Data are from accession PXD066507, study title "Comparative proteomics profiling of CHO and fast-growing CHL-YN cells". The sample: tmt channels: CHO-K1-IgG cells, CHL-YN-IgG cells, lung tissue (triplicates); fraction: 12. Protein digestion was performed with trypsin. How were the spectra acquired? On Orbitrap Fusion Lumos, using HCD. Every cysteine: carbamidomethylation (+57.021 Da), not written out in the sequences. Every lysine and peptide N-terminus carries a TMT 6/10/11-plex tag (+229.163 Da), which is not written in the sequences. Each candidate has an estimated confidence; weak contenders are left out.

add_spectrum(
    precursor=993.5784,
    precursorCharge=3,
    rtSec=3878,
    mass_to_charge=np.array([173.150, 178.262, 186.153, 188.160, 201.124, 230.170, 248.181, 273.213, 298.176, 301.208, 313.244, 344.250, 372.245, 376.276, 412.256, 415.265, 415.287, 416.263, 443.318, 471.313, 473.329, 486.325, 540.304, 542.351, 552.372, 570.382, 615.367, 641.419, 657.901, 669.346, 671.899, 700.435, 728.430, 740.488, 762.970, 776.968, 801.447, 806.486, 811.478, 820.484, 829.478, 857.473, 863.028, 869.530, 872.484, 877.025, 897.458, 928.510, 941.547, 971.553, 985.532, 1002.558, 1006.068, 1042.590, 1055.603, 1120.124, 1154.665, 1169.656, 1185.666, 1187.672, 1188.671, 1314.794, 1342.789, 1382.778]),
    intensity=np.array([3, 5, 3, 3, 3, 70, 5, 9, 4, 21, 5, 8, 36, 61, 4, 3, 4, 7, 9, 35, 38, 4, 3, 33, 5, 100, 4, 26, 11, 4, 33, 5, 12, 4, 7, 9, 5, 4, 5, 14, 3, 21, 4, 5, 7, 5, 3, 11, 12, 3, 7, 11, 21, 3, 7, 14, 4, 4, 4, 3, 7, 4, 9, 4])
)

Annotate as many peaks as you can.
570.382 = y3, 230.170 = tag ion, 376.276 = y1, 473.329 = y2, 372.245 = b2, 471.313 = b3, 671.899 = b9^2, 542.351 = b4, 641.419 = y4, 857.473 = b6, 301.208 = b1, 1006.068 = b15^2, 820.484 = b12^2, 1120.124 = b17^2, 728.430 = b5, 941.547 = b14^2, 928.510 = b7, 1342.789 = b9, 273.213 = a1, 776.968 = b11^2, 443.318 = a3, 344.250 = a2, 1055.603 = b16^2, 985.532 = b8, 700.435 = a5, 552.372 = y3-H2O, 811.478 = b12-H2O^2, 877.025 = b13^2, 869.530 = y6, 669.346 = int PLSIEE, 486.325 = int AGK, 298.176 = int PLS, 615.367 = int EAGK, 1169.656 = b18^2, 1314.794 = a9, 740.488 = y5, 415.287 = int GK, 829.478 = a6, 540.304 = int PLSIE, 201.124 = int LS

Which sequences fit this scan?
AAVAWEAGKPLSIEEVEVAPPK
Chance of being right: 0.99
Runners-up: none found